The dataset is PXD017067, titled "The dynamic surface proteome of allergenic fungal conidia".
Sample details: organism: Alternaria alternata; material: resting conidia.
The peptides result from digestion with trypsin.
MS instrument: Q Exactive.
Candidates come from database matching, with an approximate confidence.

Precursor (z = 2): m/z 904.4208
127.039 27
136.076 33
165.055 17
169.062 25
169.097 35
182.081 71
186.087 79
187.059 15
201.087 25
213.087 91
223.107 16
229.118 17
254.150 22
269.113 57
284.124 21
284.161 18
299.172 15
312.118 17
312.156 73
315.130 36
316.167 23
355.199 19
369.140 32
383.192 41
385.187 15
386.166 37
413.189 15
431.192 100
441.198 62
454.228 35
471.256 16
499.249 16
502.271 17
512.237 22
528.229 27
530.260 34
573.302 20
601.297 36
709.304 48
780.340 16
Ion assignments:
y1: 182.081
y2: 269.113
y6: 709.304
y7: 780.340
b2: 186.087
b3: 315.130
b4: 386.166
b5: 499.249
b2-NH3: 169.062
b4-NH3: 369.140
a5: 471.256
int. APD: 284.124
int. PDV: 312.156
int. PAF: 316.167
int. DVAP: 383.192
int. PAFD: 431.192
int. PDVE: 441.198
int. PDVES: 528.229
int. PAFDV: 530.260
int. PAFDVA: 601.297
imm. Y: 136.076
Sequences that fit:
1) GQEALPAFDVAPDVESY, 0.99
PTMs: none | Elemental formula: C81H118N18O29 | Calculated mass: 1806.8312 Da | Mass error: -2.3 ppm | Share of listed intensity explained: 66% | Backbone bonds with an ion: 8 of 16 | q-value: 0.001 | Neutral mass: 1806.827 Da | Specificity: one end was not made by the enzyme